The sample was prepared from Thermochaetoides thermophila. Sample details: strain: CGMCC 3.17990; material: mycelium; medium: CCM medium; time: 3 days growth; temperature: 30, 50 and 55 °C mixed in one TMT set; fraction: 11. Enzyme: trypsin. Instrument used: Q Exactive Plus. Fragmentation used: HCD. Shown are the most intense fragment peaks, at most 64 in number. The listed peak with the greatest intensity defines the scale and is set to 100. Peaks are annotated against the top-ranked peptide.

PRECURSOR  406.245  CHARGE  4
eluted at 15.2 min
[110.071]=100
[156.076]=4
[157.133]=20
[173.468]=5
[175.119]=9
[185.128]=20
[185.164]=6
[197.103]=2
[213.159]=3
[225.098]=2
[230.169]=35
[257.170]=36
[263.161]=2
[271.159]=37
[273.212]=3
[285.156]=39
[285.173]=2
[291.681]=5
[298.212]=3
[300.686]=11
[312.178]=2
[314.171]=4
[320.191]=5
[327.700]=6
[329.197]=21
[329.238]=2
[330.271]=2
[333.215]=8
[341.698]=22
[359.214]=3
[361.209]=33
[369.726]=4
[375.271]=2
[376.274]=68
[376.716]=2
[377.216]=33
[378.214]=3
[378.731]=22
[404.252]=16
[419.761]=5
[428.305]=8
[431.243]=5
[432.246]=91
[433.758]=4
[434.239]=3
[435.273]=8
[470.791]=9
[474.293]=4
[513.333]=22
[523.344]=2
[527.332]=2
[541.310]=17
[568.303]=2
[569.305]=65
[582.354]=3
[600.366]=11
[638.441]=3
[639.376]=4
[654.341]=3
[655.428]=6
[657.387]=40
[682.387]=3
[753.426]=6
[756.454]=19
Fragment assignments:
110.071: Imm-H
157.133: int. LA-CO
185.128: int. LA
185.164: int. IV-CO
197.103: int. SH-CO
213.159: int. IV
225.098: int. SH
230.169: intact tag
257.170: y2++
285.156: b3++
291.681: y3-H2O++
298.212: int. LAI
300.686: y3++
320.191: y4-H2O++
329.197: y4++
333.215: a1
341.698: b4++
361.209: b1
369.726: y5-H2O++
376.274: y1
377.216: b5++
378.731: y5++
404.252: a2
432.246: b2
433.758: b6++
435.273: y6++
470.791: y7++
513.333: y2
527.332: y8++
541.310: a3
569.305: b3
582.354: y3-H2O
600.366: y3
639.376: y4-H2O
657.387: y4
682.387: b4
753.426: b5
756.454: y5
Call: (+229.16)-MAHLAIVGSHK(+229.16)
Confidence in the match: 99%
Could also be: none
Mods: a TMT 6/10/11-plex tag on the N-terminus and a TMT 6/10/11-plex tag on K11
Elemental formula: C67[13C]8H126N18[15N]2O17S
Cleavages seen: 10 of 10
Species: Chaetomium thermophilum
Residues the ladder does not order: none